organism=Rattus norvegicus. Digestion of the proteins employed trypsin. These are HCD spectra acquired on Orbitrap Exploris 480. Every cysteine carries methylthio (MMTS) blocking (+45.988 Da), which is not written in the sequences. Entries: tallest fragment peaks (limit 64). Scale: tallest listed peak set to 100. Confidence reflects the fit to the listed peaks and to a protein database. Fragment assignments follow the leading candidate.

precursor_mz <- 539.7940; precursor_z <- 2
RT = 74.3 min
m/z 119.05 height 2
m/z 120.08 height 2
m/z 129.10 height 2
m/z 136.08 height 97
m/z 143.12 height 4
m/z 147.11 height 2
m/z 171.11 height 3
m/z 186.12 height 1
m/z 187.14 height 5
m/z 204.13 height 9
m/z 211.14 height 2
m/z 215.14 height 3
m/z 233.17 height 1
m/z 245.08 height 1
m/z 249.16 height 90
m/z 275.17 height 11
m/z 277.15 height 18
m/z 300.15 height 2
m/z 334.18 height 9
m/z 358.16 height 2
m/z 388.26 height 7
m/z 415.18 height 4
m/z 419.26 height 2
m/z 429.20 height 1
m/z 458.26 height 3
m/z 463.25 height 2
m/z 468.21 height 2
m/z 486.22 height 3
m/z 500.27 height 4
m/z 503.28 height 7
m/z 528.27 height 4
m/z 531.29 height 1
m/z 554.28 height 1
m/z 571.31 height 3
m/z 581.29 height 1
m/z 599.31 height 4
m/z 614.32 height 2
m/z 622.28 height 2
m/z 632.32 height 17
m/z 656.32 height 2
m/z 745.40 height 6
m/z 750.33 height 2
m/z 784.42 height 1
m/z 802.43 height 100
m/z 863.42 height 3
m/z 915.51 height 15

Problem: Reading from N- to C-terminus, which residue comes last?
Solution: Lysine, written K.

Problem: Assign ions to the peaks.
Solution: y1 147.11, y2 204.13, y3 275.17, y4 388.26, y5 503.28, y6 632.32, y7 745.40, y8 802.43, y9 915.51, y9^2+ 458.26, b2 277.15, b3 334.18, y1-H2O 129.10, y2-H2O 186.12, y6-H2O 614.32, y8-H2O 784.42, a2 249.16, internal-LG-CO 143.12, internal-LG 171.11, internal-ED 245.08, internal-GIE 300.15, internal-IED 358.16, internal-GIED 415.18, internal-EDLA 429.20, imm. Y 136.08

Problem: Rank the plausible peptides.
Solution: YLGIEDLAGK (prob. 99%)

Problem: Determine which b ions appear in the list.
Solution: b2 and b3.

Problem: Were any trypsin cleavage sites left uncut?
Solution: None.

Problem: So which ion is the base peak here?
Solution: The peak at m/z 802.43 comes from y8, that is, the last 8 residues (GIEDLAGK), charge 1+.